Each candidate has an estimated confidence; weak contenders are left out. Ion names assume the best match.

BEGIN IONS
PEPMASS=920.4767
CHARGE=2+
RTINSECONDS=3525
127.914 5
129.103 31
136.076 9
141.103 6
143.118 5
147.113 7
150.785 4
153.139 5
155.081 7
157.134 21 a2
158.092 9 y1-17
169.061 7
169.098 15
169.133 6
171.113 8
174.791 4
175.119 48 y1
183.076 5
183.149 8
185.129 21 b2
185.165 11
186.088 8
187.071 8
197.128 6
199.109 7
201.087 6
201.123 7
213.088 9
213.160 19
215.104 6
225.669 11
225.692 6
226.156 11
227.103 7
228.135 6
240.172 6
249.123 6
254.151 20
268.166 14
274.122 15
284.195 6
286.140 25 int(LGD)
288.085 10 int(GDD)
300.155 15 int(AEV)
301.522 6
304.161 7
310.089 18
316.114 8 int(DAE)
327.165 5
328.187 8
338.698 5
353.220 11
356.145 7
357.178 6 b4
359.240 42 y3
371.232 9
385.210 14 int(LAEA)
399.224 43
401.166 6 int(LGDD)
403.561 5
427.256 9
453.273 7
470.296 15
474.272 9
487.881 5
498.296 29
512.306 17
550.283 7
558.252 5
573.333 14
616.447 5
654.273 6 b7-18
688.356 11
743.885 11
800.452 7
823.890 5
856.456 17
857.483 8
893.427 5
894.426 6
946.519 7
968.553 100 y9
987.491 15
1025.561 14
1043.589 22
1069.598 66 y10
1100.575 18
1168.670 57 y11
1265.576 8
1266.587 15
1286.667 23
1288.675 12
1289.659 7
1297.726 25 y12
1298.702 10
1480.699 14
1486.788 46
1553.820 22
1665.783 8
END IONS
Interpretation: ALGDDAEVTPAQLAEALR
Confidence: 0.99
Formula: C78H130N22O29
Error: +0.8 ppm
Intensity explained: 35%
Bonds covered: 8 of 17
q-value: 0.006
Neutral mass: 1838.939 Da

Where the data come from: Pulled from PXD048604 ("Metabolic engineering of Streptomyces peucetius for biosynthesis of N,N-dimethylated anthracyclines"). Species sampled: Streptomyces peucetius subsp. caesius. The enzyme used for digestion was trypsin. Note that the data were acquired on Q Exactive HF with HCD fragmentation.